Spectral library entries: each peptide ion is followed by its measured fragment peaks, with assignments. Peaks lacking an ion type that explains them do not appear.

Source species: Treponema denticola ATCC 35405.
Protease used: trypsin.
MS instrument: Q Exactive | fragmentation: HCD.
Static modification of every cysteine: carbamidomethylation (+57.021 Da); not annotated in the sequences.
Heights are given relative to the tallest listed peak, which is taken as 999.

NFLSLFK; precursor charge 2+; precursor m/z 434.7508
Peak: 120.081 / 999 imm F; Peak: 129.102 / 441 y(1)-H2O; Peak: 130.086 / 311 y(1)-NH3; Peak: 147.113 / 464 y(1); Peak: 173.129 / 108 internal LS-CO; Peak: 183.113 / 75 internal LS-H2O; Peak: 201.124 / 490 internal LS; Peak: 233.165 / 145 internal FL-CO;
Peak: 234.124 / 480 a(2); Peak: 245.093 / 53 b(2)-NH3; Peak: 261.160 / 62 internal FL; Peak: 262.119 / 51 b(2); Peak: 276.171 / 110 y(2)-H2O; Peak: 294.181 / 631 y(2); Peak: 330.181 / 61 internal FLS-H2O; Peak: 348.193 / 59 internal FLS;
Peak: 358.176 / 43 b(3)-NH3; Peak: 407.266 / 86 y(3); Peak: 494.298 / 320 y(4); Peak: 607.382 / 129 y(5)
Match probability: 0.99

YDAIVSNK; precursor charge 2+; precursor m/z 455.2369
Peak: 129.102 / 277 y(1)-H2O; Peak: 130.086 / 68 y(1)-NH3; Peak: 136.076 / 999 imm Y; Peak: 147.113 / 94 y(1); Peak: 157.134 / 67 internal AI-CO; Peak: 185.129 / 76 internal AI; Peak: 187.072 / 38 internal DA; Peak: 187.108 / 28 internal VS;
Peak: 244.128 / 50 y(2)-NH3; Peak: 251.103 / 155 a(2); Peak: 261.156 / 135 y(2); Peak: 279.098 / 262 b(2); Peak: 300.155 / 107 internal DAI; Peak: 331.161 / 43 y(3)-NH3; Peak: 348.188 / 229 y(3); Peak: 350.135 / 64 b(3);
Peak: 429.248 / 23 y(4)-H2O; Peak: 447.257 / 164 y(4); Peak: 560.342 / 38 y(5); Peak: 631.378 / 57 y(6); Peak: 746.402 / 36 y(7)
Match probability: 0.99

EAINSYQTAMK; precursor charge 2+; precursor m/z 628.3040
Peak: 129.102 / 455 y(1)-H2O; Peak: 130.086 / 302 y(1)-NH3; Peak: 136.076 / 999 imm Y; Peak: 147.113 / 415 y(1); Peak: 173.092 / 594 a(2); Peak: 183.077 / 304 b(2)-H2O; Peak: 201.087 / 583 b(2); Peak: 202.082 / 131 internal NS;
Peak: 212.102 / 86 internal QT-H2O; Peak: 228.134 / 255 internal IN; Peak: 230.113 / 71 internal QT; Peak: 278.153 / 238 y(2); Peak: 292.129 / 96 internal YQ; Peak: 349.191 / 182 y(3); Peak: 365.145 / 84 internal NSY; Peak: 450.238 / 321 y(4);
Peak: 561.271 / 98 y(5)-NH3; Peak: 578.303 / 126 y(5); Peak: 741.356 / 145 y(6); Peak: 828.391 / 200 y(7); Peak: 924.428 / 66 y(8)-H2O; Peak: 925.408 / 138 y(8)-NH3; Peak: 942.433 / 300 y(8)
Match probability: 0.99